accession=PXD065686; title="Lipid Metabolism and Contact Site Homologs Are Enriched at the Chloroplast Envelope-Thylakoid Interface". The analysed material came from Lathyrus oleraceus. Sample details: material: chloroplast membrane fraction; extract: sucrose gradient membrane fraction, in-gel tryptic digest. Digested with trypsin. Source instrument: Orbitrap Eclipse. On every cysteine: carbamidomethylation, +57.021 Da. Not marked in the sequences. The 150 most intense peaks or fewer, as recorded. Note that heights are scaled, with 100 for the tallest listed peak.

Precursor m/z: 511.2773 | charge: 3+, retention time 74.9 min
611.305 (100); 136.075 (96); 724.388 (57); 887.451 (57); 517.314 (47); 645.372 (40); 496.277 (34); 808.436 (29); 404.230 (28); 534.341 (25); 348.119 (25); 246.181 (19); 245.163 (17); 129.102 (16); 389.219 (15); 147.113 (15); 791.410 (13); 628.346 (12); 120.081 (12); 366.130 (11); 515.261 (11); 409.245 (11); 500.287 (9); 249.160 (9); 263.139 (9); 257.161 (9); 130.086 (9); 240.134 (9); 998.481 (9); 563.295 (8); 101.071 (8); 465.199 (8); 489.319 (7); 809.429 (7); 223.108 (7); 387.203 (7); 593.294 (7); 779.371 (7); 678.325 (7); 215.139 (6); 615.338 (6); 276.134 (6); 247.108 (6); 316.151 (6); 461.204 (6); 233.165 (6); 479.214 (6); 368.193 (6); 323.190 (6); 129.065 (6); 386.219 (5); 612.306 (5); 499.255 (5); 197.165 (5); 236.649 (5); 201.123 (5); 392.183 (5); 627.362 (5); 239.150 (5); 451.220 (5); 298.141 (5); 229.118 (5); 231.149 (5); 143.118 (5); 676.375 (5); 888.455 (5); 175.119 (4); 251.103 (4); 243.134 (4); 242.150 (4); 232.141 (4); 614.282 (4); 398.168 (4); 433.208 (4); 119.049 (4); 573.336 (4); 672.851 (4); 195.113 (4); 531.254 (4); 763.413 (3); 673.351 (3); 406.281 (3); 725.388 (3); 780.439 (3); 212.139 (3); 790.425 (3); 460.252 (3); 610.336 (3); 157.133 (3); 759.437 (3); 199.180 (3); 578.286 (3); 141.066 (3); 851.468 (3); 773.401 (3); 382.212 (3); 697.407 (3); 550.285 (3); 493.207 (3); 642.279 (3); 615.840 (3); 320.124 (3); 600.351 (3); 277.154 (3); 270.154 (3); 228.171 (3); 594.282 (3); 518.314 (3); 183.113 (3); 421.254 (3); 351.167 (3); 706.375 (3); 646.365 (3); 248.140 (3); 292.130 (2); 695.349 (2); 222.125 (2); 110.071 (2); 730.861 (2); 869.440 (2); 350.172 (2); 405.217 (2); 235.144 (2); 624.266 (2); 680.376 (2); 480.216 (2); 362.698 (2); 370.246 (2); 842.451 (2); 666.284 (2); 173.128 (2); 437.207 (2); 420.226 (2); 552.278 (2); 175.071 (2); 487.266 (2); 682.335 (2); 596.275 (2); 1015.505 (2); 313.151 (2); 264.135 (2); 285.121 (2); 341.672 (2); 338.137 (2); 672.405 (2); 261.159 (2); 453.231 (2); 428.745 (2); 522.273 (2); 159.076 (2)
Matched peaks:
| m/z | ion |
|---|---|
| 147.113 | y1 +K |
| 246.181 | y2 +V |
| 409.245 | y3 +Y |
| 496.277 | y4 +S |
| 611.305 | y5 +D |
| 724.388 | y6 +L |
| 362.698 | y6 2+ |
| 887.451 | y7 +Y |
| 1015.505 | y8 +Q |
| 257.161 | b2 +KQ |
| 404.230 | b3 +F |
| 517.314 | b4 +I |
| 645.372 | b5 +Q |
| 323.190 | b5 2+ |
| 808.436 | b6 +Y |
| 129.102 | y1-H2O |
| 130.086 | y1-NH3 |
| 228.171 | y2-H2O |
| 593.294 | y5-H2O |
| 594.282 | y5-NH3 |
| 706.375 | y6-H2O |
| 869.440 | y7-H2O |
| 998.481 | y8-NH3 |
| 499.255 | y8-H2O 2+ |
| 239.150 | b2-H2O |
| 240.134 | b2-NH3 |
| 120.081 | b2-H2O 2+ |
| 386.219 | b3-H2O |
| 387.203 | b3-NH3 |
| 500.287 | b4-NH3 |
| 627.362 | b5-H2O |
| 628.346 | b5-NH3 |
| 790.425 | b6-H2O |
| 791.410 | b6-NH3 |
| 489.319 | a4 |
| 780.439 | a6 |
| 201.123 | int LD-CO |
| 223.108 | int SY-CO |
| 229.118 | int LD |
| 233.165 | int FI-CO |
| 235.144 | int YV-CO |
| 242.150 | int IQ |
| 248.140 | int QF-CO |
| 249.160 | int YL-CO |
| 251.103 | int SY |
| 261.159 | int FI |
| 263.139 | int YV |
| 264.135 | int QY-CO |
| 276.134 | int QF |
| 277.154 | int YL |
| 292.130 | int QY |
| 298.141 | int LDS-H2O |
| 316.151 | int LDS |
| 348.119 | int DSY-H2O |
| 350.172 | int SYV |
| 366.130 | int DSY |
| 389.219 | int QFI |
| 392.183 | int YLD |
| 465.199 | int DSYV |
| 479.214 | int YLDS |
| 101.071 | imm Q |
| 136.075 | imm Y |
| 480.216 | int YLDS isotope |
| 518.314 | b4 isotope |
| 612.306 | y5 isotope |
| 725.388 | y6 isotope |
| 888.455 | y7 isotope |
First choice: KQFIQYLDSYVK - 99%
PTMs: none | Chemical formula: C73H110N16O20 | Share of listed intensity explained: 73% | Bond coverage: 10 of 11 | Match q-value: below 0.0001 | Protein match: indole-3-pyruvate monooxygenase (KIW84_031067, A0A9D5AZU3) | Residues: 89-100 | Organism: Pisum sativum | Precursor neutral mass: 1530.810 Da | Order taken from the database: K1-Q2